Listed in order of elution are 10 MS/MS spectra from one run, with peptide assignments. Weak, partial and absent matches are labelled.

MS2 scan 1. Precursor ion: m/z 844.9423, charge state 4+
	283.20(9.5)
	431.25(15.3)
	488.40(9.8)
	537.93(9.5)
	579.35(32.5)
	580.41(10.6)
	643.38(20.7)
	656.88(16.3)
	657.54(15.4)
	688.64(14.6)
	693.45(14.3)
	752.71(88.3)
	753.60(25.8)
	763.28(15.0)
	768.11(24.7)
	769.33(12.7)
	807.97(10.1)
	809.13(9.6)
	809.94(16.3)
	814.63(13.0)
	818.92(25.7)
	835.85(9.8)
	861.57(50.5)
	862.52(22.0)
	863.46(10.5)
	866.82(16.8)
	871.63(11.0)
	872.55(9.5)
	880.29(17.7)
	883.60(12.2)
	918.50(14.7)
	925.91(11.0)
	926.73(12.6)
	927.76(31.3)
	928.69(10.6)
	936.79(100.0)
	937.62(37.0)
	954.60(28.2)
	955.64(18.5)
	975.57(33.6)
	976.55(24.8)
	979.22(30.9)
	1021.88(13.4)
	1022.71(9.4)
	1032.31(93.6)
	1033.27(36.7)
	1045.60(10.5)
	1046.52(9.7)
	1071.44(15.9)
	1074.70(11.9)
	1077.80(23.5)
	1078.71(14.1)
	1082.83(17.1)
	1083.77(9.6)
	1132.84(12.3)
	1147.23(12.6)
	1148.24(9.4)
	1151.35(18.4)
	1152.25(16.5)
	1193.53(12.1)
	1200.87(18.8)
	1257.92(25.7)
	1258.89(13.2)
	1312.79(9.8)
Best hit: none found

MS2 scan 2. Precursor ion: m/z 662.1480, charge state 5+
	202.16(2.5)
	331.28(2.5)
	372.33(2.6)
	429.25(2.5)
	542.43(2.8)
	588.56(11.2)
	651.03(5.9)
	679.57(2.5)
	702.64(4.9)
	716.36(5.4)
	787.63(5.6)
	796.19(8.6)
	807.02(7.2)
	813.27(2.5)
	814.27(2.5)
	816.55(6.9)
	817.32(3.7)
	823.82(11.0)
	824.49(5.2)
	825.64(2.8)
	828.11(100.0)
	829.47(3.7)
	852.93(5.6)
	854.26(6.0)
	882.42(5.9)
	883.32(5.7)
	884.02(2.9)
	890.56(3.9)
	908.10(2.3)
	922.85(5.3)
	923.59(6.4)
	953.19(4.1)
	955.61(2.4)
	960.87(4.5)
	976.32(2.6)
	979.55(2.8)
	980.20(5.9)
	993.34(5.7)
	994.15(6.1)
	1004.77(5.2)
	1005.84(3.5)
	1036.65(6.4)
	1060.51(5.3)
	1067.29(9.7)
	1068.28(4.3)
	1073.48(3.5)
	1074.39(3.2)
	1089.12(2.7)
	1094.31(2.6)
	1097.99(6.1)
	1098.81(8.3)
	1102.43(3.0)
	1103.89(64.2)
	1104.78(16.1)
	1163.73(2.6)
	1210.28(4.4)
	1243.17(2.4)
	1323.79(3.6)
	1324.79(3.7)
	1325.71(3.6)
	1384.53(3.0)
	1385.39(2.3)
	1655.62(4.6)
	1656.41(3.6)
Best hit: not identified

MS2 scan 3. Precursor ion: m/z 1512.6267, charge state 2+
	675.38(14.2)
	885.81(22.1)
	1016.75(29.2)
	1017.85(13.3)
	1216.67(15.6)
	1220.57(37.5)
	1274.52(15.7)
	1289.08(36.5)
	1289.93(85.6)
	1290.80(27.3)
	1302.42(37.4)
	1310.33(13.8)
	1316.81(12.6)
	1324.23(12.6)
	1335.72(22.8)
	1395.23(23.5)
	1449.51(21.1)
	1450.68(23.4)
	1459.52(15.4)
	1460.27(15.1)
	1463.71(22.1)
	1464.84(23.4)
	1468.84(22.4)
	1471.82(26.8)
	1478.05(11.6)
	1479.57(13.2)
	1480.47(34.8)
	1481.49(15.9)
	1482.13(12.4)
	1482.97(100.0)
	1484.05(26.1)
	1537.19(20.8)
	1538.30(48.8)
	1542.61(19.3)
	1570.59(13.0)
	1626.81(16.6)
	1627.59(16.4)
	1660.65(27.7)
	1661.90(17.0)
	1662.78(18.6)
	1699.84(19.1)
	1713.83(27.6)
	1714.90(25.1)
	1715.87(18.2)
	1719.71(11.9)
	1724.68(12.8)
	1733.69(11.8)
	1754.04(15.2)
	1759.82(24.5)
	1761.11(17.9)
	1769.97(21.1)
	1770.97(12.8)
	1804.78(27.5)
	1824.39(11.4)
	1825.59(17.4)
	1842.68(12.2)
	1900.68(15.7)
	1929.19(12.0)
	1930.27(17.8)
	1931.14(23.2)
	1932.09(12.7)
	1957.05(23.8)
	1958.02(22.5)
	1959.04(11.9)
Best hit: SM(+15.99)GEGPEYEAGWSYGADC(+57.02)GVNDLAAIC(+57.02)K picked at isotope +1
Estimated probability: 30%
Could also be: (-17.03)-QYGDFFFSVMPC(+57.02)VFYGENDNFNSEK (30%)
More than one peptide fits the precursor and some of the fragments.
Assignments, taking the likeliest candidate: y6 (675.38), y11 (1220.57), y12 (1335.72), y14 (1463.71), y15 (1626.81), y16 (1713.83), y18 (1957.05), y24++ (1302.42), y26++ (1395.23), y27++ (1468.84), b12 (1310.33), b14-H2O (1542.61), y14 M+1 (1464.84), y16 M+1 (1714.90), y18 M+1 (1958.02)

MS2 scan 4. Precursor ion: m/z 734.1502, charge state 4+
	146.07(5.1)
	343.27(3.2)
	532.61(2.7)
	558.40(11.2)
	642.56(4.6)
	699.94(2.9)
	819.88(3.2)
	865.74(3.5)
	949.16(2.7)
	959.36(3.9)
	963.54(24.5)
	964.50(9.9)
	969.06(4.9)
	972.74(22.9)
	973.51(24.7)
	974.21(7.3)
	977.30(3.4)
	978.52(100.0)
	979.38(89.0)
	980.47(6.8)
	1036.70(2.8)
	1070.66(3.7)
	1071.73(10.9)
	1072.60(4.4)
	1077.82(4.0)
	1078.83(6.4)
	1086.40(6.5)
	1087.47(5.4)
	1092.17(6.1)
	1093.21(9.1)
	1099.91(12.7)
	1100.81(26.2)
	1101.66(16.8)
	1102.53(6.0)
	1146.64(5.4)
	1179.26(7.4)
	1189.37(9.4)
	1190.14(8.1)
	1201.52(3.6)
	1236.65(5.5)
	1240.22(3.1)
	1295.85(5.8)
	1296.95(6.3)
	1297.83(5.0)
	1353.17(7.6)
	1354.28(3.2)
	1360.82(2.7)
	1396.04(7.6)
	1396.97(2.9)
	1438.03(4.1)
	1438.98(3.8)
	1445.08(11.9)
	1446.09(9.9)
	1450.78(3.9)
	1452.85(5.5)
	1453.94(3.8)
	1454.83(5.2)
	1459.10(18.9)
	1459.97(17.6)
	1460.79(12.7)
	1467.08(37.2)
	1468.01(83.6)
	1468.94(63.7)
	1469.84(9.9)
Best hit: no reliable match

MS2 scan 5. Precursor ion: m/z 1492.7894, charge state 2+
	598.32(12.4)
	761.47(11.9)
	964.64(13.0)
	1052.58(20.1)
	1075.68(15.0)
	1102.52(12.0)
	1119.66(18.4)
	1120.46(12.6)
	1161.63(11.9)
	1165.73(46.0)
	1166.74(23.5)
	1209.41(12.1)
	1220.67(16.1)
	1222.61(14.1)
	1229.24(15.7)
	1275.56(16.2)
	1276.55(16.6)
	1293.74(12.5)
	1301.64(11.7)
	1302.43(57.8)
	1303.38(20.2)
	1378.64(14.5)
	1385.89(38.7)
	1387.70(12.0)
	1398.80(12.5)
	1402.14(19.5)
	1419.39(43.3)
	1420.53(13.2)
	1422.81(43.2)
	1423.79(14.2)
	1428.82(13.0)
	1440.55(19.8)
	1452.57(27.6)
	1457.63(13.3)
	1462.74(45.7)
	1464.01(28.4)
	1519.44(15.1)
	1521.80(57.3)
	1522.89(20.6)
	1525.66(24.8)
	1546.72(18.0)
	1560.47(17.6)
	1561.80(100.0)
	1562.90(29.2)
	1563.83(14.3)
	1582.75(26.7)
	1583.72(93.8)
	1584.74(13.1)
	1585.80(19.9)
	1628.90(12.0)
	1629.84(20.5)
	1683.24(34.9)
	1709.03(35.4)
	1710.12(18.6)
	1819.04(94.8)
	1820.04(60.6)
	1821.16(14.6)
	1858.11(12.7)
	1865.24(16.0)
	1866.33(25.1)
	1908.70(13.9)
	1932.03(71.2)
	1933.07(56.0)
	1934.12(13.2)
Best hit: no peptide assigned

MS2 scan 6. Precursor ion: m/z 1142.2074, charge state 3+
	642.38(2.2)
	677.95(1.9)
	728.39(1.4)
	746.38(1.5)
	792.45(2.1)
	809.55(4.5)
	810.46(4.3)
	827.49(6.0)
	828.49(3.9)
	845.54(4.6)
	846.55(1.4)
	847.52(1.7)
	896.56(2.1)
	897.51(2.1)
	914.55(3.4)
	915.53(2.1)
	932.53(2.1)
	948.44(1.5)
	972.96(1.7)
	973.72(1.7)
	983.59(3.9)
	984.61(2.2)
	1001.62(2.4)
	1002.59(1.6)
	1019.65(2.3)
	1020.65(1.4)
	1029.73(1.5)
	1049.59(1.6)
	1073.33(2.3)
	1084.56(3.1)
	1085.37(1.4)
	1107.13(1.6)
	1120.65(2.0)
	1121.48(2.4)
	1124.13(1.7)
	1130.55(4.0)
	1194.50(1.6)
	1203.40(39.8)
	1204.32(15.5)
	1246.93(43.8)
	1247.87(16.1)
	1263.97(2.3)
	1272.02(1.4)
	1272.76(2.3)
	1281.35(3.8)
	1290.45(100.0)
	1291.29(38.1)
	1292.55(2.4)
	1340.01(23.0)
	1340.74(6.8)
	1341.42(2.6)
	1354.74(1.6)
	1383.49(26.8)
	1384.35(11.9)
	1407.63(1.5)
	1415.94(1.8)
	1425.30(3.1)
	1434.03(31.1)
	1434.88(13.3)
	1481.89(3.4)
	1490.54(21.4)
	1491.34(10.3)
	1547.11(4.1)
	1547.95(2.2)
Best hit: unknown

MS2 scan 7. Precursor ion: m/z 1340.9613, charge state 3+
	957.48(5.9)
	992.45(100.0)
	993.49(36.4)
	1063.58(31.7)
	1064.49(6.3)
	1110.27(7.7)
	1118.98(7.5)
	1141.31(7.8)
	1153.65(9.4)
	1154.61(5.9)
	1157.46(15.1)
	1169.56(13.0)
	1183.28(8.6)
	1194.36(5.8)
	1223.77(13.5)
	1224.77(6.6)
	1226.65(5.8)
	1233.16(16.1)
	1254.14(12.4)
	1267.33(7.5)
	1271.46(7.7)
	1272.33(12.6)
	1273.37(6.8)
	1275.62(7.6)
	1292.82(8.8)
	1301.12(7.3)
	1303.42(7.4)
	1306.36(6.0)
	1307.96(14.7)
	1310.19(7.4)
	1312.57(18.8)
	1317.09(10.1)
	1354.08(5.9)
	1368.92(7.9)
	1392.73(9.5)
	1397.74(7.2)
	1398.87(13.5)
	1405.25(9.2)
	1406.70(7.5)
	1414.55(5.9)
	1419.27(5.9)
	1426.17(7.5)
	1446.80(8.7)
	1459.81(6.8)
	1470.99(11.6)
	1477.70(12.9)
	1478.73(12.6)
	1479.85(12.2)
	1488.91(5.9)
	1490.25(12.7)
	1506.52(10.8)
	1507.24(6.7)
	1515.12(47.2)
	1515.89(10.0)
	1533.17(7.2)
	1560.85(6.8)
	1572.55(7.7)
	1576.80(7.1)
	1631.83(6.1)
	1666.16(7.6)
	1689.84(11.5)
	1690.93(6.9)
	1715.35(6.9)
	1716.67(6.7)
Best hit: unidentified

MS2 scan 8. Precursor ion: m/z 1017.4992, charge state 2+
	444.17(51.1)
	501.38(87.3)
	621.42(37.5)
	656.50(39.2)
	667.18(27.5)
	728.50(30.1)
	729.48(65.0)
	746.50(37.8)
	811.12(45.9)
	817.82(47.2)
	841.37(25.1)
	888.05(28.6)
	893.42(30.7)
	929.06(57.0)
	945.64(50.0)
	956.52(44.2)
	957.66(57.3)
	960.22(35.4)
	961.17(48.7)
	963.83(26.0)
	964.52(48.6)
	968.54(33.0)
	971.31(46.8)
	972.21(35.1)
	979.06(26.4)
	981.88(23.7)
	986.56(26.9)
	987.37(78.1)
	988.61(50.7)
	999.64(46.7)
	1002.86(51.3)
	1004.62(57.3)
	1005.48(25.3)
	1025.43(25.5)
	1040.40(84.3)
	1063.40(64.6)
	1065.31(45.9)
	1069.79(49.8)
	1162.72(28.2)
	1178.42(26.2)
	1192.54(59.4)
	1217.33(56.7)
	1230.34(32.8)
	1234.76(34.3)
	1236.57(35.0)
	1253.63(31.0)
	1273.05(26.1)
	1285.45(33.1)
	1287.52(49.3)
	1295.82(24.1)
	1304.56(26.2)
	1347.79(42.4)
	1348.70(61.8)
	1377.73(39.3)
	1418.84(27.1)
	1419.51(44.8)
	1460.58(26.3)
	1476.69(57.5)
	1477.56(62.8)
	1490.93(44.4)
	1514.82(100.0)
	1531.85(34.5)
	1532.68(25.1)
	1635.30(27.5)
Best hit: YHLIESGSMAGAEIKENGK
Estimated probability: 30%
Assignments: y9 (945.64), y12 (1234.76), y16++ (811.12), b5 (656.50)

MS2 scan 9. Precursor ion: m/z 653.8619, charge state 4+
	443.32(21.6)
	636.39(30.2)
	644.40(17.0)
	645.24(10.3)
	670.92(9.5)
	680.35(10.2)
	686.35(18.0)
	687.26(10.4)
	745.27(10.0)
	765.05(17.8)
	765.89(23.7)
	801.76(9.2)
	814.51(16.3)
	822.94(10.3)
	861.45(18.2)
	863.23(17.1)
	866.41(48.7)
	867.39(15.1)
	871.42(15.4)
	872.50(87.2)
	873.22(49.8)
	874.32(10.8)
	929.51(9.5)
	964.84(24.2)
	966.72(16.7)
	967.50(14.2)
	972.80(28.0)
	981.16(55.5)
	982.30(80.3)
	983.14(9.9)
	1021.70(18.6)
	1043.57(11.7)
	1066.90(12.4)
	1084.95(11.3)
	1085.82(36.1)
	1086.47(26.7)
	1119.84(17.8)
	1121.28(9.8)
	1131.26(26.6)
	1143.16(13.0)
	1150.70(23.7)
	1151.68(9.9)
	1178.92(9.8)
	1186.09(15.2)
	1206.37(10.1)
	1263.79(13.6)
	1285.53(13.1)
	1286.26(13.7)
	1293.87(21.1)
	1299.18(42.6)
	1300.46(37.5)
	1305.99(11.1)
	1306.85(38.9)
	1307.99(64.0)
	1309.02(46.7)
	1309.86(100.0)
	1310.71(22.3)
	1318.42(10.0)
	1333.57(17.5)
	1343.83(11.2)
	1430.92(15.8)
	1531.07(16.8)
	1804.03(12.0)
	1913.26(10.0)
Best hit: no confident match

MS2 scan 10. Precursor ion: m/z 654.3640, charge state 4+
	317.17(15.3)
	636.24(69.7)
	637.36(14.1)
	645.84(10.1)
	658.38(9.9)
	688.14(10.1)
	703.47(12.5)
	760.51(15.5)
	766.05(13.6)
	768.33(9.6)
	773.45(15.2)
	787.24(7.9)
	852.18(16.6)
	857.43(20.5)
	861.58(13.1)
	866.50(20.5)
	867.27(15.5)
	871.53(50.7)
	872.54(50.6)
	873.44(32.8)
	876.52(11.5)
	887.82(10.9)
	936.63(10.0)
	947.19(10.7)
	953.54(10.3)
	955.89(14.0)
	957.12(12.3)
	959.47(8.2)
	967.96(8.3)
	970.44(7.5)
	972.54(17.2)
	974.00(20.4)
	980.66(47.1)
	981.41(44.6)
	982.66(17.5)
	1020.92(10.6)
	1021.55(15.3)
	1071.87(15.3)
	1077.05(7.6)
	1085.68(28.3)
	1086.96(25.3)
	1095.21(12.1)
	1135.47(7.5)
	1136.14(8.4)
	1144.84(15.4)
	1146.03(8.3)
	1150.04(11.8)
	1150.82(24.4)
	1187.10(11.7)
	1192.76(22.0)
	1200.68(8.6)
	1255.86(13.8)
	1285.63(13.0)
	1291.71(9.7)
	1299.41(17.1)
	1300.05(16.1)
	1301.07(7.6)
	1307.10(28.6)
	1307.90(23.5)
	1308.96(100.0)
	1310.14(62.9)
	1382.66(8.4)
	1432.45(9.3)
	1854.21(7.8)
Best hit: no peptide assigned

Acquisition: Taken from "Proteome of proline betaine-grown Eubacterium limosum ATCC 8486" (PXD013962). The material is from Eubacterium limosum. The sample: strain: ATCC 8486; material: cells; medium: defined medium with 50 mM proline betaine; treatment: growth substrate proline betaine. The protease used was trypsin. Data were collected on Orbitrap Fusion. Low-resolution MS/MS; allow 0.5 m/z on fragment masses.